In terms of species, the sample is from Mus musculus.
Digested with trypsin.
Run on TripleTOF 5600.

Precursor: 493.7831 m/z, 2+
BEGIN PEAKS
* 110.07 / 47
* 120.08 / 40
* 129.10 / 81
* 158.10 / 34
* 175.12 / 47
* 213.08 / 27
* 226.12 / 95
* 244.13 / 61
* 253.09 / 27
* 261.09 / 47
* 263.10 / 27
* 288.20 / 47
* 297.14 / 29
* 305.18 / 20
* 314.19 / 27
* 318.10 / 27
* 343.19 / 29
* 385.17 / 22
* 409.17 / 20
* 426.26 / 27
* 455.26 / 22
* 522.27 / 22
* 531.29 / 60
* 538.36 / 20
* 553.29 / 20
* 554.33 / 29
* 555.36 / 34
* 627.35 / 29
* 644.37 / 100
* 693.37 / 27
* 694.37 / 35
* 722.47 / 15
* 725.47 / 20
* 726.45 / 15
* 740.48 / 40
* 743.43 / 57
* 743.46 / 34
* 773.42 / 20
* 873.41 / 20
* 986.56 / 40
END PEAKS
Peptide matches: {"DKVINELR": "99%"}
Mods: none
Calculated mass: 985.5556 Da
Error: -4.0 ppm
Share of listed intensity explained: 43%
Bond coverage: 5 of 7
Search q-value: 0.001
Organism: Mus musculus
Order not fixed by the main ion series: D1-K2, N5-E6
Fragment assignments:
  175.12 y1
  288.20 y2
  531.29 y4
  644.37 y5
  743.43 y6
  244.13 b2
  343.19 b3
  158.10 y1-NH3
  627.35 y5-NH3
  226.12 b2-H2O
  553.29 b5-NH3
  986.56 precursor